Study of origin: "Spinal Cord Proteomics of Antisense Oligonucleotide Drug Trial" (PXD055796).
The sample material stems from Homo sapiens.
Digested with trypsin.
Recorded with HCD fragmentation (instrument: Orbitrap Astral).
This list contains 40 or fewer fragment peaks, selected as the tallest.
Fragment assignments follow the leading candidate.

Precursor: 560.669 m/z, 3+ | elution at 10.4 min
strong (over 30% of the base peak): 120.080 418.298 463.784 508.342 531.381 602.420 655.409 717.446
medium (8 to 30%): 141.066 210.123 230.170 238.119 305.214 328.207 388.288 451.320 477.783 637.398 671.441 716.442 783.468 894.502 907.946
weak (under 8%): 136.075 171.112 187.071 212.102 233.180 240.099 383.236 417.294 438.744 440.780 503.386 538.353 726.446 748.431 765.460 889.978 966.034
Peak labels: {"717.446": "b4", "508.342": "y2", "120.080": "imm F", "531.381": "b2", "418.298": "b1", "655.409": "y3", "602.420": "b3", "451.320": "y1", "305.214": "intact tag", "141.066": "internal-T(-18.01)G", "783.468": "y5", "328.207": "y3^2", "637.398": "y3-H2O", "238.119": "internal-PT(-18.01)G", "503.386": "a2", "726.446": "y4", "187.071": "internal-AD", "212.102": "internal-T(-18.01)GA"}
ID: (+304.21)-LLADPT(-18.01)GAFGK(+304.21) (prob. 85%)
Chemical formula: C66[13C]14H128N14[15N]4O20; Share of listed intensity explained: 70%; Backbone bonds with an ion: 9 of 10; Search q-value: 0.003; Protein's organism: Homo sapiens; Precursor neutral mass: 1678.985 Da